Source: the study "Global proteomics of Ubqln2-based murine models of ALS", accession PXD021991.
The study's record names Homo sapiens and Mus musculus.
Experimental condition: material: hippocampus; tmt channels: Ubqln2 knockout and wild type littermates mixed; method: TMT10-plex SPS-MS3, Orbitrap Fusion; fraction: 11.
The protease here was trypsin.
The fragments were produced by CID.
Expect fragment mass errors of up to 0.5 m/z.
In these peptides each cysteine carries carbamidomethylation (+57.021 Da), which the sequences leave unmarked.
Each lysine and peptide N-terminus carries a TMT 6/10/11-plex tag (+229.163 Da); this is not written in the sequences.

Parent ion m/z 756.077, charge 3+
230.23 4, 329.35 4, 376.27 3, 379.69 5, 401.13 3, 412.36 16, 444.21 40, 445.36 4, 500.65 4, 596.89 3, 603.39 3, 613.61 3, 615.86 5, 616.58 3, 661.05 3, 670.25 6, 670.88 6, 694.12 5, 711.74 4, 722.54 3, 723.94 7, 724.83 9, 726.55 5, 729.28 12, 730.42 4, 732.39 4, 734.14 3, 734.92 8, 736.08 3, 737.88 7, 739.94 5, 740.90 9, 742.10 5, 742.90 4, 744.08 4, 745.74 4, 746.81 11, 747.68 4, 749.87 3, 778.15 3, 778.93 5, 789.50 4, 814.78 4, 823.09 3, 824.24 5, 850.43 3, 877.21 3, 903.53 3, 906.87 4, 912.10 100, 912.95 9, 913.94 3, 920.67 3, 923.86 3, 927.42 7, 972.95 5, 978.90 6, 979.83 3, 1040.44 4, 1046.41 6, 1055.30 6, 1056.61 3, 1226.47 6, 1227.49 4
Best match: VDPPCELPELEKPER
Confidence in the match: 99%
Close rivals: none
Formula: C94[13C]8H166N22[15N]2O31S; Calculated monoisotopic mass: 2265.2081 Da; Explained intensity: 38%; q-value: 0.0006; Protein: Chromosome alignment-maintaining phosphoprotein 1 (Champ1, Q8K327); Taxon: Mus musculus; Order taken from the database: P3-C5, P8-K12, P13-R15
Ion assignments: b1 (329.35), y3 (401.13), b2 (444.21), b2 M+1 (445.36), y10++ (734.92), y13++ (912.10), b6 (927.42), b7 (1040.44)